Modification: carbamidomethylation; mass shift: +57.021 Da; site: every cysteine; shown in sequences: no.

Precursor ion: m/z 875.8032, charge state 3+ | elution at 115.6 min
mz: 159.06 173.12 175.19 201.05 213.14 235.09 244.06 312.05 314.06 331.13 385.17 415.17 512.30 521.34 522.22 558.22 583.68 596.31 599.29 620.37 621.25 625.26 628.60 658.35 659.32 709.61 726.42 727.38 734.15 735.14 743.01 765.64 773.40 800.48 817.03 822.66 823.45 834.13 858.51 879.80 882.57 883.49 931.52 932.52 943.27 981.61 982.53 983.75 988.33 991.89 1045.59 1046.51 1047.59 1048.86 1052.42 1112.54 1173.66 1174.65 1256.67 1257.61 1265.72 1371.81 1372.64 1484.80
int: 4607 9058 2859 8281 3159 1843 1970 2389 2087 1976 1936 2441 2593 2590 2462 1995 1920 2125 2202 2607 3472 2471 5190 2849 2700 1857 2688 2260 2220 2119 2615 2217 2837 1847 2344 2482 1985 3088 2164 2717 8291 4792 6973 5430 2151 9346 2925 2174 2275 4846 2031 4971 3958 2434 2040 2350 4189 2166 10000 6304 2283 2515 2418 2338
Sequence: LVEGILHAPDAGWGNLVYVVNYPK selected as M+1 - probable, 90%
Elemental formula: C124H186N30O33 | Calculated mass: 2623.3799 Da | Bond coverage: 12 of 23 | Precursor neutral mass: 2624.388 Da (M+1 peak) | Order not fixed by the main ion series: L1-V2, E3-G4, H7-D10, A11-G12, G14-L16, Y18-V19, N21-Y22, P23-K24
Fragment assignments: 244.06 y2, 521.34 y4, 620.37 y5, 882.57 y7, 981.61 y8, 1265.72 y11, 726.42 y12++, 743.01 y20+++, 213.14 b2, 512.30 b5, 625.26 b6, 1045.59 b10, 1173.66 b12, 822.66 b16++, 1052.42 b20++, 159.06 immonium W, 883.49 y7 M+1, 982.53 y8 M+1, 1174.65 b12 M+1

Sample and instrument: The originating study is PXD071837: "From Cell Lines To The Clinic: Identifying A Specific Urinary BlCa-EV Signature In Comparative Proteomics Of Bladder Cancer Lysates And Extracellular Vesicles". The sample under study is from Homo sapiens. Digested with trypsin. Spectra from Orbitrap Eclipse, fragmentation method HCD. Expect fragment mass errors of up to 0.5 m/z.